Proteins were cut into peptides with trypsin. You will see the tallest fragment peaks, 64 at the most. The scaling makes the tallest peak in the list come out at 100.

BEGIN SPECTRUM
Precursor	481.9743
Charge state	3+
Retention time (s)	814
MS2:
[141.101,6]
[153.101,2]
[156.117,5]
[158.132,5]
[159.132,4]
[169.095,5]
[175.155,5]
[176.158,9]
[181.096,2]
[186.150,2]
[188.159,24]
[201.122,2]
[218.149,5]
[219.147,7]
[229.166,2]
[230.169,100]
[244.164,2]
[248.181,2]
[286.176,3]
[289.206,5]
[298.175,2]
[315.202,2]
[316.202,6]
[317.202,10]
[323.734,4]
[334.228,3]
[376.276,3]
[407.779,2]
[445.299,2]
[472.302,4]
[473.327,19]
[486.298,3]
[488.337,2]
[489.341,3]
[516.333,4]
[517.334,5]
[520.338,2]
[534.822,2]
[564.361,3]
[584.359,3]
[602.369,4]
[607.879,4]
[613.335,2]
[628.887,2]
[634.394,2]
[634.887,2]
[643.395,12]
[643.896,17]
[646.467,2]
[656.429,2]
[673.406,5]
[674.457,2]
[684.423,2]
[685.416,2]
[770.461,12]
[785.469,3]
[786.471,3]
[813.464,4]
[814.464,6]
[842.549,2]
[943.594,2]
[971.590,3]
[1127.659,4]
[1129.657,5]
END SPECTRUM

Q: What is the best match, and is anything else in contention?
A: [TMT6plex]-SK[TMT6plex]PAEPK[TMT6plex]
Certainty: 0.99

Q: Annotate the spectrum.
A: whole tag (230.169), y(2) (473.327), y(5) (770.461), b(1) (317.202), a(1) (289.206), y(4) (673.406), y(3) (602.369), y(1) (376.276), y(3)-H2O (584.359), b(5)(2+) (486.298), y(6)(2+) (564.361), b(5) (971.590), b(2) (674.457), a(2) (646.467), a(5) (943.594), b(6)(2+) (534.822), b(4) (842.549)

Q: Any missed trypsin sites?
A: Missed cleavages: none.

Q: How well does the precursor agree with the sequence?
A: Against the calculated m/z of 481.9761, the error is -3.8 ppm.

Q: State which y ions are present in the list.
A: y1, y2, y3, y4, y5 and y6.

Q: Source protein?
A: Ribosomal_L18_c domain-containing protein (HaLaN_00015, A0A699YEM8, Haematococcus lacustris), residues 257 to 263.